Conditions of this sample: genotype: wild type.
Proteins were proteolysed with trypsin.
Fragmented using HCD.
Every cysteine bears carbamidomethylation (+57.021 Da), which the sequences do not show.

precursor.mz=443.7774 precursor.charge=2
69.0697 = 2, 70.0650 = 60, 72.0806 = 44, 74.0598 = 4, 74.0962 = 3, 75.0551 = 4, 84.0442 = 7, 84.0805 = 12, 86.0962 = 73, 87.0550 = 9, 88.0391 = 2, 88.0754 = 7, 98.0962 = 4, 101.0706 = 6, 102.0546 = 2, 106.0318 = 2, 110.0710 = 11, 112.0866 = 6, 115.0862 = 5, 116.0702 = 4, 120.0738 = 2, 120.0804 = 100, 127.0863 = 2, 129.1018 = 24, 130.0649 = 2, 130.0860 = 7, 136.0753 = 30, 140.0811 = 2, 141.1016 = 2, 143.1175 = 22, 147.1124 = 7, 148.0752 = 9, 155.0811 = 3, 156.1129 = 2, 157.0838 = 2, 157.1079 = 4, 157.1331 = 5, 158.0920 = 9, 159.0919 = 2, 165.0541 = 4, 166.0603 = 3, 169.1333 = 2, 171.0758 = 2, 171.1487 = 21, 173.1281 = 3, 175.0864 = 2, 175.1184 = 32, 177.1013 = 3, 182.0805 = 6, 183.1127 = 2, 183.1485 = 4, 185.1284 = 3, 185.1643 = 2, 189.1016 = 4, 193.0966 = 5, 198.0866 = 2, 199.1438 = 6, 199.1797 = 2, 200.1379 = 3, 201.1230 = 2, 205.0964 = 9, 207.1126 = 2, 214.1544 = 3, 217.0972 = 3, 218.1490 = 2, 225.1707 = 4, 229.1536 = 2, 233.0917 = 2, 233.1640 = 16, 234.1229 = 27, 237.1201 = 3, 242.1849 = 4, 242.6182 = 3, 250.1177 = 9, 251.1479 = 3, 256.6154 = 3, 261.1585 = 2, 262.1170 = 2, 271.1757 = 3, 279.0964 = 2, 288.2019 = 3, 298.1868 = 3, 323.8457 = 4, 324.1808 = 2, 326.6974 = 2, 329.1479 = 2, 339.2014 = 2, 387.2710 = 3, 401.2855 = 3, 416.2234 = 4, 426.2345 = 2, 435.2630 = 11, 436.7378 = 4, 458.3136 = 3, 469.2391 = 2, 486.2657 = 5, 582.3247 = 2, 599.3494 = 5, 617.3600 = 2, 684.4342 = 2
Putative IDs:
1) RLSELLR, 35%
Precursor neutral mass: 885.540 Da
Labelled peaks:
175.1184,y1
288.2019,y2
401.2855,y3
617.3600,y5
486.2657,b4
599.3494,b5
157.1079,y1-H2O
158.0920,y1-NH3
271.1757,y2-NH3
469.2391,b4-NH3
582.3247,b5-NH3
435.2630,precursor-NH3++
84.0442,Imm-E-H2O
86.0962,Imm-L/I
102.0546,Imm-E
112.0866,Imm-R-NH3